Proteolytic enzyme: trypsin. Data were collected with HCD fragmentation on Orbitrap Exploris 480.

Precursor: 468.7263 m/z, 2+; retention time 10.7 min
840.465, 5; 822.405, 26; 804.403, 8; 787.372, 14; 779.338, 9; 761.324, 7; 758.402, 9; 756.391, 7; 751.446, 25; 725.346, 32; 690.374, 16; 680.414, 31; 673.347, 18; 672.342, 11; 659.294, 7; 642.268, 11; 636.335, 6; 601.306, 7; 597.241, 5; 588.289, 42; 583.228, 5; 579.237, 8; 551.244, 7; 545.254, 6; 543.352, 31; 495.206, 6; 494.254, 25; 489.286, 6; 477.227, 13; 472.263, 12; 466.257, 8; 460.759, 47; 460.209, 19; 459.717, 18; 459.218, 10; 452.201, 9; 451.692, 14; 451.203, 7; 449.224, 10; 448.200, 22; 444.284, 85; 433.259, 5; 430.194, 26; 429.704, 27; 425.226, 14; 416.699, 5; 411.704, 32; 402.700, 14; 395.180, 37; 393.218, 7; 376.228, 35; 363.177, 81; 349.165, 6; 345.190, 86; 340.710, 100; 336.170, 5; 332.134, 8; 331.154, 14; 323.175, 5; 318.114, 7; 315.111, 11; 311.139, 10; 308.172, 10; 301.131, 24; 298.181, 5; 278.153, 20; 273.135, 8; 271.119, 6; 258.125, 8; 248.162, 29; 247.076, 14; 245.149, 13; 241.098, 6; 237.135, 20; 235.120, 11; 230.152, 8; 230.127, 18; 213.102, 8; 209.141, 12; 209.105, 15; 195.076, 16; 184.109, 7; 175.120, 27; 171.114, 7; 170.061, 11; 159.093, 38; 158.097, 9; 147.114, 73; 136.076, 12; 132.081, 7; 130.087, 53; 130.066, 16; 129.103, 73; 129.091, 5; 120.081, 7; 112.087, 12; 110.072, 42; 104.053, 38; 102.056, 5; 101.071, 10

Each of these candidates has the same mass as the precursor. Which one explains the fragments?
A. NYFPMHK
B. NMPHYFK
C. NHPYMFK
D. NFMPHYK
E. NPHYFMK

E: NPHYFMK.

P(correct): 0.99
Peaks accounted for: 147.11 (y1), 278.15 (y2), 425.23 (y3), 588.29 (y4), 725.35 (y5), 363.18 (y5²⁺), 822.41 (y6), 411.70 (y6²⁺), 349.17 (b3), 659.29 (b5), 129.10 (y1-H2O), 130.09 (y1-NH3), 195.08 (b2-NH3), 331.15 (b3-H2O), 332.13 (b3-NH3), 495.21 (b4-NH3), 642.27 (b5-NH3), 184.11 (a2), 459.72 (precursor-H2O²⁺), 460.21 (precursor-NH3²⁺), 448.20 (internal-HYF), 545.25 (internal-PHYF), 579.24 (internal-HYFM), 104.05 (immonium M), 110.07 (immonium H), 120.08 (immonium F), 136.08 (immonium Y)
Apparently also in the isolation window: WAHVPVTK (2+), giving 248.16 (y2), 258.13 (b2), 444.28 (y4), 494.25 (b4), 543.35 (y5), 680.41 (y6), 690.37 (b6), 751.45 (y7)